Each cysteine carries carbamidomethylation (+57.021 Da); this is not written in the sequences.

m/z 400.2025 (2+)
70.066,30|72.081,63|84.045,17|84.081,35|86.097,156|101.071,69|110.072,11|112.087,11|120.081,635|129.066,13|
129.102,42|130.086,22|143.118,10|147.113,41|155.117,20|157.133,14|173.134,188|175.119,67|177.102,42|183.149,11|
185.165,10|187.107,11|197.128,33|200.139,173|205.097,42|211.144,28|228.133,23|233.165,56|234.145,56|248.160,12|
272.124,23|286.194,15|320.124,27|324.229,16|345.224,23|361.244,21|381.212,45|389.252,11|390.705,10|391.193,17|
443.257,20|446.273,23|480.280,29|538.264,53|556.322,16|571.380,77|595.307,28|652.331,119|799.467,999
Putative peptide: FGDVFSK (high)
Calculated mass: 798.3912 Da
Error: -0.9 ppm
Bond coverage: 6 of 6
Measured neutral mass: 798.390 Da
Peaks accounted for:
* 147.113 = y1
* 234.145 = y2
* 381.212 = y3
* 480.280 = y4
* 595.307 = y5
* 652.331 = y6
* 205.097 = b2
* 320.124 = b3
* 129.102 = y1-H2O
* 130.086 = y1-NH3
* 177.102 = a2
* 391.193 = precursor-H2O++
* 272.124 = internal GDV
* 72.081 = imm. V
* 84.081 = imm. K-NH3
* 120.081 = imm. F

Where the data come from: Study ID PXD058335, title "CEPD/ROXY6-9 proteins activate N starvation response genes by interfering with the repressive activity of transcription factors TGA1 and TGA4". This one is from Arabidopsis thaliana. Roots labeled with 150 µM biotin for 1 h; streptavidin bead enrichment of biotinylated proteins, SDS-PAGE in-gel trypsin digest, C18 StageTip cleanup; nanoLC-MS/MS on Q Exactive HF, DDA top10 HCD. The sample: strain: Col-0; material: root; treatment: biotin 150 µM, 1 h; extract: streptavidin pull-down of biotinylated proteins. The digestion used trypsin. Mass spectrometer used: Q Exactive HF. Note that fragments of known charge are reported as if singly charged.